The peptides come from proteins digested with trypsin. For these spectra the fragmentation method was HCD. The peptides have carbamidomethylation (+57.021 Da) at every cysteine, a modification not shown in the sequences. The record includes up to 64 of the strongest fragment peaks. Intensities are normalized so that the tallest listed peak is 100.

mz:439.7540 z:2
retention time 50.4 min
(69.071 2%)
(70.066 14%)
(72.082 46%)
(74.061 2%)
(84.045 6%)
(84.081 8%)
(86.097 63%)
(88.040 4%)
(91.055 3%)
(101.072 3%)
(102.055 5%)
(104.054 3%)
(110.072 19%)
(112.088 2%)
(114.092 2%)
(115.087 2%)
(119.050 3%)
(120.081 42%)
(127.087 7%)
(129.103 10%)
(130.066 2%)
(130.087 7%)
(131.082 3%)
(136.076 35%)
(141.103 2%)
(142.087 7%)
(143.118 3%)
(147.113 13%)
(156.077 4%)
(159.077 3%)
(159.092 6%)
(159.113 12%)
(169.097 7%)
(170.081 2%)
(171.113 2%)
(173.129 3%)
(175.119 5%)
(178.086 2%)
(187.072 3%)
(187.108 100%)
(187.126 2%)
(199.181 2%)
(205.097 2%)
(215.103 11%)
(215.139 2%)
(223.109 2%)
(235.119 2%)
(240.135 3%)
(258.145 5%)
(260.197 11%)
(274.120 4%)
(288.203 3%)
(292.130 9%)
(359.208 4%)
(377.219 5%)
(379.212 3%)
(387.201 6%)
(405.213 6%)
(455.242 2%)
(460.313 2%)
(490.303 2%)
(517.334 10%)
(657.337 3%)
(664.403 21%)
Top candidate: DVFGSIIK 95%
Modified residues: none | Mass error: +2.9 ppm | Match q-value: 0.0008 | Order not fixed by the main ion series: D1-V2, S5-I6
Explained peaks:
(69.071 2%) <?>
(70.066 14%) <?>
(72.082 46%) <immonium V>
(74.061 2%) <?>
(84.045 6%) <?>
(84.081 8%) <immonium K-NH3>
(86.097 63%) <immonium L/I>
(88.040 4%) <a1>
(91.055 3%) <?>
(101.072 3%) <?>
(102.055 5%) <?>
(104.054 3%) <?>
(110.072 19%) <?>
(112.088 2%) <?>
(114.092 2%) <?>
(115.087 2%) <?>
(119.050 3%) <?>
(120.081 42%) <immonium F>
(127.087 7%) <?>
(129.103 10%) <y1-H2O>
(130.066 2%) <?>
(130.087 7%) <y1-NH3>
(131.082 3%) <?>
(136.076 35%) <?>
(141.103 2%) <?>
(142.087 7%) <?>
(143.118 3%) <?>
(147.113 13%) <y1>
(156.077 4%) <?>
(159.077 3%) <?>
(159.092 6%) <?>
(159.113 12%) <?>
(169.097 7%) <?>
(170.081 2%) <?>
(171.113 2%) <?>
(173.129 3%) <?>
(175.119 5%) <?>
(178.086 2%) <?>
(187.072 3%) <?>
(187.108 100%) <a2>
(187.126 2%) <?>
(199.181 2%) <?>
(205.097 2%) <int(FG)>
(215.103 11%) <b2>
(215.139 2%) <?>
(223.109 2%) <?>
(235.119 2%) <?>
(240.135 3%) <int(GSI-H2O)>
(258.145 5%) <int(GSI)>
(260.197 11%) <y2>
(274.120 4%) <int(FGS-H2O)>
(288.203 3%) <?>
(292.130 9%) <int(FGS)>
(359.208 4%) <?>
(377.219 5%) <?>
(379.212 3%) <?>
(387.201 6%) <?>
(405.213 6%) <int(FGSI)>
(455.242 2%) <?>
(460.313 2%) <y4>
(490.303 2%) <?>
(517.334 10%) <y5>
(657.337 3%) <?>
(664.403 21%) <y6>